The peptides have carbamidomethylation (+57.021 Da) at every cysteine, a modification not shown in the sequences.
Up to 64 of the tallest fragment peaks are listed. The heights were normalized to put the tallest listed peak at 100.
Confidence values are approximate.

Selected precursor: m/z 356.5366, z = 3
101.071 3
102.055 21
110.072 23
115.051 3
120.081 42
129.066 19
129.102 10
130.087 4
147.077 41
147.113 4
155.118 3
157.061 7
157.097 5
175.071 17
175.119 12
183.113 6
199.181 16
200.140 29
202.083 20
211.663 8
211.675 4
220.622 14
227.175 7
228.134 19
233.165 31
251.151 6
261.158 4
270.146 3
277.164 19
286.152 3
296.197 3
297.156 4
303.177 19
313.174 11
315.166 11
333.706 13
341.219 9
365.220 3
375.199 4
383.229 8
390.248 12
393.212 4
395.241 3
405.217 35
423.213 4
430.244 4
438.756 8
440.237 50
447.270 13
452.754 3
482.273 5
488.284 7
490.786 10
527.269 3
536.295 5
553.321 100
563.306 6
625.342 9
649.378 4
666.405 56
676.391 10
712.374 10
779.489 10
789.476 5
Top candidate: SSNLILHQR (prob. 60%); SSNLIIHQR (prob. 25%); SSNLLLHQR (prob. 10%)
I/L variants: identical fragment masses.
Measured neutral mass: 1066.588 Da
Peak annotations under the best match: 101.071 is imm(Q), 110.072 is imm(H), 147.077 is a2, 157.061 is b2-H2O, 175.071 is b2, 175.119 is y1, 199.181 is LI-CO internal, 200.140 is NL-CO internal, 202.083 is SN internal, 220.622 is y3++, 227.175 is LI internal, 228.134 is NL internal, 251.151 is LH internal, 277.164 is y4++, 286.152 is y2-NH3, 297.156 is SNL-H2O internal, 303.177 is y2, 315.166 is SNL internal, 333.706 is y5++, 341.219 is NLI internal, 390.248 is y6++, 423.213 is y3-NH3, 438.756 is y7-NH3++, 440.237 is y3, 447.270 is y7++, 482.273 is y8-NH3++, 490.786 is y8++, 536.295 is y4-NH3, 553.321 is y4, 649.378 is y5-NH3, 666.405 is y5, 779.489 is y6
Apparently also in the isolation window: FIPSHLNNK [z=3] - 147.113 is y1, 261.158 is b2, 375.199 is y3, 488.284 is y4, 625.342 is y5, 712.374 is y6

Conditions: Sample from Homo sapiens. Sample conditions: strain: U2OS; material: cells; method: Q Exactive HF; fraction: F5. The peptides come from proteins digested with trypsin. The peptide ions were fragmented by HCD.